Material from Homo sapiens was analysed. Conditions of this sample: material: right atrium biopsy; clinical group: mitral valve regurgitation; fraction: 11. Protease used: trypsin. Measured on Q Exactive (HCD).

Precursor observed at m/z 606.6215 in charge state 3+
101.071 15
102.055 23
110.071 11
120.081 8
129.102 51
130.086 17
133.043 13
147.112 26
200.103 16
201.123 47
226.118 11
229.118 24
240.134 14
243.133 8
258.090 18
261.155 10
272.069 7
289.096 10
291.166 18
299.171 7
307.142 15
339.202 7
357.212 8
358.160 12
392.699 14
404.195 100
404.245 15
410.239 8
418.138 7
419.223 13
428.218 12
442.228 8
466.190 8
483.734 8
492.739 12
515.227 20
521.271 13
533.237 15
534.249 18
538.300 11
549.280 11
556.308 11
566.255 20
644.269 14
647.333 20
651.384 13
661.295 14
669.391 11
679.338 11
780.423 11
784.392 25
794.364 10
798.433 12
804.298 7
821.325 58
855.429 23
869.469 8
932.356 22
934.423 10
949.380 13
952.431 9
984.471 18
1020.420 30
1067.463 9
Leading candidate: EKVAQLEAQC(cam)QEPC(cam)K
Est. probability: 0.99
Modifications: carbamidomethylation on C10 and carbamidomethylation on C14
Theoretical neutral mass: 1816.8448 Da
Precursor error: -1.2 ppm
Protein match: Fibrinogen gamma chain (FGG, P02679)
Position in protein: 152-166
Protein's organism: Homo sapiens
What each peak is: 404.195 y3, 821.325 y6, 129.102 y1-H2O, 1020.420 y8, 147.112 y1, 102.055 a1, 932.356 y7-NH3, 515.227 y4-H2O, 258.090 internal-PC(cam), 130.086 y1-NH3, 200.103 internal-AQ, 101.071 imm. Q, 307.142 y2, 533.237 y4, 644.269 y5-NH3, 240.134 b2-H2O, 661.295 y5, 133.043 imm. C(cam), 651.384 b6-H2O, 949.380 y7, 798.433 b7, 669.391 b6, 556.308 b5, 780.423 b7-H2O, 538.300 b5-H2O, 289.096 internal-QC(cam), 243.133 internal-LE, 466.190 y7-H2O²⁺, 869.469 b8, 410.239 b4-H2O, 357.212 b3, 442.228 internal-AQLE, 418.138 internal-C(cam)QE, 804.298 y6-NH3, 339.202 b3-H2O, 299.171 internal-VAQ
Probable second peptide in the scan: DLEAHIDSANK, 2+, precursor 606.80. Ions: 229.118 b2, 261.155 y2, 358.160 b3, 419.223 y4, 534.249 y5, 566.255 b5, 647.333 y6, 679.338 b6, 784.392 y7, 794.364 b7, 855.429 y8, 952.431 b9, 984.471 y9